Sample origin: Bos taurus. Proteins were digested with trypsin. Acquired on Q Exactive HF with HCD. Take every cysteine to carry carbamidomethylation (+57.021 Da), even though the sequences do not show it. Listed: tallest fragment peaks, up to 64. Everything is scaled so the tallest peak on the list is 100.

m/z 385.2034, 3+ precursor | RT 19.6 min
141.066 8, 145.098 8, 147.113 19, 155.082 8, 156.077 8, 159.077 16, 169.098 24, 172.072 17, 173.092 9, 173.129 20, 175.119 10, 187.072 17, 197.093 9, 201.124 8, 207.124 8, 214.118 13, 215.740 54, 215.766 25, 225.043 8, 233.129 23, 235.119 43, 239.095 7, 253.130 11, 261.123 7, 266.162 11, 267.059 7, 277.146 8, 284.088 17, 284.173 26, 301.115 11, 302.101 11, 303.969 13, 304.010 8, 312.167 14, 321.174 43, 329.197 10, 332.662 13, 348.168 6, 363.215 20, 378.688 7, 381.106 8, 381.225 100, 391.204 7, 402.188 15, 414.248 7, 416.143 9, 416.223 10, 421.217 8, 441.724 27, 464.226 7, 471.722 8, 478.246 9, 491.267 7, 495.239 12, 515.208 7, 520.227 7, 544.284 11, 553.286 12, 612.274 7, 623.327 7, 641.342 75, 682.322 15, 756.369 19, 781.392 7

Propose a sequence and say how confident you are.
ATVTVEHSPGR
Assignment confidence: high, 99%

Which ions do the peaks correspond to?
441.72 is y8^2 | 682.32 is y6 | 312.17 is y3-NH3 | 332.66 is y6-H2O^2 | 553.29 is y5 | 329.20 is y3 | 175.12 is y1 | 416.22 is y4 | 173.09 is b2 | 155.08 is b2-H2O | 145.10 is a2 | 277.15 is y5^2 | 491.27 is y9^2 | 781.39 is y7 | 391.20 is y7^2

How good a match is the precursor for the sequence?
Taking 385.2035 as the calculated m/z, the error equals -0.3 ppm.

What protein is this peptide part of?
Protein FAM151A (FAM151A, F1N3E9), residues 536 to 546.